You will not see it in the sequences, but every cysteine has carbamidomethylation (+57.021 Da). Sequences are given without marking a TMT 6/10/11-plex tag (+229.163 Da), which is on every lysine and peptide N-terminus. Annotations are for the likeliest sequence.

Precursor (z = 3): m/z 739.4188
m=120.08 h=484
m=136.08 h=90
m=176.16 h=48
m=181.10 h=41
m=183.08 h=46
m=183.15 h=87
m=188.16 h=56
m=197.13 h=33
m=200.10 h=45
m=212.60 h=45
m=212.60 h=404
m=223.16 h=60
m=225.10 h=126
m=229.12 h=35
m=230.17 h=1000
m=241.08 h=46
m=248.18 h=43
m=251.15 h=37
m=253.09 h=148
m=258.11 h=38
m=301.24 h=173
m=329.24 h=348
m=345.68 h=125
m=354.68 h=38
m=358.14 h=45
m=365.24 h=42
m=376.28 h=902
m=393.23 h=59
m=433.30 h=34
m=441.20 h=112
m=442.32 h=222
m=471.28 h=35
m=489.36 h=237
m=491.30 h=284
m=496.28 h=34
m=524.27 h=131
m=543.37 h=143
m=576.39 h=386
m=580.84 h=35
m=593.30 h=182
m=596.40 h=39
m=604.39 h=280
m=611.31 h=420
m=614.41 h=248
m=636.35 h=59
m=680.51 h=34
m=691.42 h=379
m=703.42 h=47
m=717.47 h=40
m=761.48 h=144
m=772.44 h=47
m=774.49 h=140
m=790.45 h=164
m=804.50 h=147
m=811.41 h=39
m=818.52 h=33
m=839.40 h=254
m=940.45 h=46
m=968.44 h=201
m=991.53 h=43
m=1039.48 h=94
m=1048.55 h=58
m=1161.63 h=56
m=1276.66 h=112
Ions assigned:
* 376.28 = y1
* 489.36 = y2
* 576.39 = y3
* 691.42 = y4
* 804.50 = y5
* 471.28 = y6^2
* 329.24 = b1
* 442.32 = b2
* 543.37 = b3
* 614.41 = b4
* 761.48 = b5
* 991.53 = b7
* 1048.55 = b8
* 1161.63 = b9
* 596.40 = b4-H2O
* 301.24 = a1
* 223.16 = internal-HL-CO
* 229.12 = internal-LD
* 251.15 = internal-HL
* 120.08 = Imm-F
* 230.17 = whole tag
Peptide candidates:
1. VITAFN[+0.9840]DGLNHLDSLK - 95%
Modified residues: deamidation on N6; Molecular formula: C94[13C]8H164N22[15N]2O30; Intensity explained: 54%; Cleavages seen: 14 of 15; Neutral mass: 2215.235 Da; Order not fixed by the main ion series: N6-D7

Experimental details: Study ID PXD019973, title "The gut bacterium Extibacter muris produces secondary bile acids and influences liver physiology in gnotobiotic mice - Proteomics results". Sample origin: Mus musculus. Experimental condition: material: liver. The sample was digested using trypsin. The instrument used was Q Exactive HF.